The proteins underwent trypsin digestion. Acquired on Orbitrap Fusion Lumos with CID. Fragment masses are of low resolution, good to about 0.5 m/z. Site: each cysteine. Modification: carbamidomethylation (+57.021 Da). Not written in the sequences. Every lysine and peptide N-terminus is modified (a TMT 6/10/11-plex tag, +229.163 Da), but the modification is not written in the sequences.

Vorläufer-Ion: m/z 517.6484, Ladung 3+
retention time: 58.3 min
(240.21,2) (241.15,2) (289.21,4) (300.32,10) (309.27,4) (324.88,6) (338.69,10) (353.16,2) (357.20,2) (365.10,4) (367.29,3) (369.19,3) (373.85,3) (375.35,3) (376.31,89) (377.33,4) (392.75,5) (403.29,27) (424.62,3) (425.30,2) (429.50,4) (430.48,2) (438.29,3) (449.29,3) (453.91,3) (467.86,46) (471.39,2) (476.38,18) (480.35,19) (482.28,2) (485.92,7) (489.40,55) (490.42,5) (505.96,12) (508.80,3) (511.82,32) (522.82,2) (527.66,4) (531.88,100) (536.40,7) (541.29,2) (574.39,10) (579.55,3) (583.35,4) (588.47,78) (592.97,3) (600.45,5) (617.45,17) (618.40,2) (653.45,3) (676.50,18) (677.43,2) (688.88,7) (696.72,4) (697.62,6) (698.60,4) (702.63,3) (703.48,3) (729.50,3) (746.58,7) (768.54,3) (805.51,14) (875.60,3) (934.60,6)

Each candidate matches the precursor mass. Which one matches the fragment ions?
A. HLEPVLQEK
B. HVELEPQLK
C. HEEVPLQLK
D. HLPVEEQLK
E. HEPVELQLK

Best fit: D

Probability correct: 0.99
Matched peaks: 338.69: b(4) 2+, 367.29: b(1), 373.85: y(4) 2+, 376.31: y(1), 377.33: y(1) isotope, 403.29: b(5) 2+, 438.29: y(5) 2+, 467.86: b(6) 2+, 471.39: y(2)-H2O, 480.35: b(2), 489.40: y(2), 490.42: y(2) isotope, 511.82: prec-H2O 3+, 531.88: b(7) 2+, 536.40: y(7) 2+, 588.47: b(8) 2+, 592.97: y(8) 2+, 600.45: y(3)-NH3, 617.45: y(3), 618.40: y(3) isotope, 676.50: b(4), 677.43: b(4) isotope, 746.58: y(4), 805.51: b(5), 875.60: y(5), 934.60: b(6)